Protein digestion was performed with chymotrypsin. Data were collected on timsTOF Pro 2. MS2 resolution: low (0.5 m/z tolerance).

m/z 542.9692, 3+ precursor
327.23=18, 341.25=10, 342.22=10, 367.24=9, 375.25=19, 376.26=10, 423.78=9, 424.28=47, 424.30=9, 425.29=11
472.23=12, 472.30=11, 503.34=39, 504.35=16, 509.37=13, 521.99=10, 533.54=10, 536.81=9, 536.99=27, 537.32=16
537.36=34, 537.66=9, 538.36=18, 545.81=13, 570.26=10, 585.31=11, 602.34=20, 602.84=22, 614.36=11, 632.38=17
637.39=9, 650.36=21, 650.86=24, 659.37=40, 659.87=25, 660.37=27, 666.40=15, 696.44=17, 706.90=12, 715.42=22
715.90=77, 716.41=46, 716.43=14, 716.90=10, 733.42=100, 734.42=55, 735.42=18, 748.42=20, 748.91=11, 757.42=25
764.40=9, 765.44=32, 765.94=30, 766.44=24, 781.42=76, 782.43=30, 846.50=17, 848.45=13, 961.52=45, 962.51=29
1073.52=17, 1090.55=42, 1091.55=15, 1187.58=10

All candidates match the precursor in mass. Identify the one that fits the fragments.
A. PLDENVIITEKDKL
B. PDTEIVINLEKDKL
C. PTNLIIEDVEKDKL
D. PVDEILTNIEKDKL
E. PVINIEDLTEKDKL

Choice E, PVINIEDLTEKDKL. b and y ion matches: 10 for A, 6 for B, 8 for C, 8 for D and 19 for E.

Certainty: confident, 99%
Annotated peaks: y3 = 375.25; y4 = 503.34; y5 = 632.38; y6 = 733.42; y6²⁺ = 367.24; y7 = 846.50; y7²⁺ = 423.78; y8 = 961.52; y9 = 1090.55; y9²⁺ = 545.81; y10²⁺ = 602.34; y11²⁺ = 659.37; y12²⁺ = 715.90; y13²⁺ = 765.44; b4 = 424.28; b5 = 537.36; b6 = 666.40; b7 = 781.42; b13²⁺ = 748.42; y5-H2O = 614.36; y6-H2O = 715.42; y9-NH3 = 1073.52; a5 = 509.37; y4 isotope = 504.35; y6 isotope = 734.42; b7 isotope = 782.43; y8 isotope = 962.51; y9 isotope = 1091.55